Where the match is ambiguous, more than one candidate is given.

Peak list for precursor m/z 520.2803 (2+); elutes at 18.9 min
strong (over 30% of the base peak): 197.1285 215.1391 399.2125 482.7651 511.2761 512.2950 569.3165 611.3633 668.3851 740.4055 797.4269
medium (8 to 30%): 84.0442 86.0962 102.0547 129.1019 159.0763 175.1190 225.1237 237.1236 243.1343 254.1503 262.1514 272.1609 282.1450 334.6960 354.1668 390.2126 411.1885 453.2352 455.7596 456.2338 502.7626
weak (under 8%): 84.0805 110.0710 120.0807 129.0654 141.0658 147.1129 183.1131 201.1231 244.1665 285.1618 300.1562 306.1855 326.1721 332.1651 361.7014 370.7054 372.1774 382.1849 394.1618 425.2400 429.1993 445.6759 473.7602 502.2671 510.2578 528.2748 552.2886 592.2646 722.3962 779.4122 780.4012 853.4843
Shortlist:
- [Acetyl]-SLLTPSHSR (medium)
Ions assigned: parent-H2O 2+ 511.2761, y3 399.2125, y7 797.4269, a2 215.1391, y7-H2O 2+ 390.2126, y2 262.1514, y1 175.1190, a1 102.0547, b2-H2O 225.1237, y8 2+ 455.7596, imm. L/I 86.0962, b2 243.1343, y7-H2O 779.4122, imm. H 110.0710, y7-NH3 780.4012, y3-NH3 382.1849

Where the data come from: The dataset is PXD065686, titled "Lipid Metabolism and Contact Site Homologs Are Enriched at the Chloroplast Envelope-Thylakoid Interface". Sample: Lathyrus oleraceus. Sample details: material: chloroplast membrane fraction; extract: sucrose gradient membrane fraction, in-gel tryptic digest. Digestion was done with trypsin. Instrument used: Orbitrap Eclipse.